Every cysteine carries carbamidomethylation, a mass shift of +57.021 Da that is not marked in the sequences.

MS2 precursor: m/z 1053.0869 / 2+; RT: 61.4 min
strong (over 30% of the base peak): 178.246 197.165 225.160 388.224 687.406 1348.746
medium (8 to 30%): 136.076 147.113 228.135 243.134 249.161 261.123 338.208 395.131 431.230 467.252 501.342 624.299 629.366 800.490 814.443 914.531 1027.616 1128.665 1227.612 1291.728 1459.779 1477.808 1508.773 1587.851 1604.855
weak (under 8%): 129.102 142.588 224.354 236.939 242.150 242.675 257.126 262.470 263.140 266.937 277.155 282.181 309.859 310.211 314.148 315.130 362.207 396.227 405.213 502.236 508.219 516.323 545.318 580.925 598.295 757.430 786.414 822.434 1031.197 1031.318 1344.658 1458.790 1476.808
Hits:
1) [+26.0157]-VVYIQQGYTINIGEQILK | 85%
2) other | 15%
Share of listed intensity explained: 62%; Bond coverage: 12 of 17; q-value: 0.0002; Source protein: Transglutaminase-like domain-containing protein (PI172_1292, A0AAD1F7A8); Residues: 791-808; Measured neutral mass: 2104.159 Da
Peak assignments: {"y1-H2O": 129.10, "imm. Y": 136.08, "y1": 147.11, "a2": 197.17, "b2": 225.16, "int. IN": 228.14, "int. IQ": 242.15, "int. YI-CO": 249.16, "int. QQ": 257.13, "int. VY": 263.14, "int. YI": 277.16, "int. QQG": 314.15, "int. GEQ": 315.13, "b3": 388.22, "int. YIQ": 405.21, "y4": 501.34, "b5": 629.37, "y6": 687.41, "b6": 757.43, "y7": 800.49, "b7": 814.44, "y8": 914.53, "y9": 1027.62, "y10": 1128.67, "y11": 1291.73, "y12": 1348.75, "y13-NH3": 1459.78, "y13": 1476.81, "y13 M+1": 1477.81, "y14-NH3": 1587.85}

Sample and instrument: Sampled organism(s): Prevotella intermedia ATCC 25611 = DSM 20706. The sample: strain: ATCC 25611. Digestion was done with trypsin. Tandem mass spectra were obtained on Orbitrap Fusion Lumos.